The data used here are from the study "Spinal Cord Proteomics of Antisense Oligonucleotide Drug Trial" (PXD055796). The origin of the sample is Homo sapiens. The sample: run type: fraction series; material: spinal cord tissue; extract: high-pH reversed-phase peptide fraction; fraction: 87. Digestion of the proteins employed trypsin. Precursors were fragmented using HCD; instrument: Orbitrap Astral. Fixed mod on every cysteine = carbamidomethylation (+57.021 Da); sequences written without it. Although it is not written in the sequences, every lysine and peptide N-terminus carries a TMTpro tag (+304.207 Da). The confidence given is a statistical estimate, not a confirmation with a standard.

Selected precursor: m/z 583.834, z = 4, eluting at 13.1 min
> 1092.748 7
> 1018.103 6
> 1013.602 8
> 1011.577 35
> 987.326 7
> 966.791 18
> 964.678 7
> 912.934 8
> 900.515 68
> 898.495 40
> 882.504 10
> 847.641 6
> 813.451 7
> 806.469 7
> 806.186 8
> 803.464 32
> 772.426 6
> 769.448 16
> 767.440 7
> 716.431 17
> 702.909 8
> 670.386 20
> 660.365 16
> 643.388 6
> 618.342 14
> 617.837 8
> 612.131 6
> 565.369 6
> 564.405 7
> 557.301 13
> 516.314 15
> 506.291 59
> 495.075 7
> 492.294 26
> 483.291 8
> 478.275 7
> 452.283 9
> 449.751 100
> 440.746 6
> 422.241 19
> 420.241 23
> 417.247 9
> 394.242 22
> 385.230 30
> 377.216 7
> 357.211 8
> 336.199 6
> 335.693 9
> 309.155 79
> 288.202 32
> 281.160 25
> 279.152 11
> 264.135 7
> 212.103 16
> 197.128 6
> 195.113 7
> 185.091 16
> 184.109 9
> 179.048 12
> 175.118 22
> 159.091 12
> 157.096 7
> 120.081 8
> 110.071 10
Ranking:
* N[Deamidated]HLVEIPPNLPSSLVELR: 99%
Monoisotopic mass: 2331.3123 Da
Explained intensity: 70%
Bond coverage: 14 of 17
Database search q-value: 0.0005
Organism: Homo sapiens
Labelled peaks: 175.12 y1 | 288.20 y2 | 417.25 y3 | 516.31 y4 | 716.43 y6 | 803.46 y7 | 900.52 y8 | 1013.60 y9 | 420.24 b1 | 557.30 b2 | 279.15 b2²⁺ | 670.39 b3 | 335.69 b3²⁺ | 769.45 b4 | 385.23 b4²⁺ | 898.50 b5 | 449.75 b5²⁺ | 1011.58 b6 | 506.29 b6²⁺ | 660.37 b9²⁺ | 882.50 y8-H2O | 440.75 b5-H2O²⁺ | 157.10 PS-CO internal | 184.11 PN-CO internal | 185.09 PS internal | 195.11 PP internal | 212.10 PN internal | 309.16 PPN internal | 422.24 IPPN internal | 110.07 imm(H)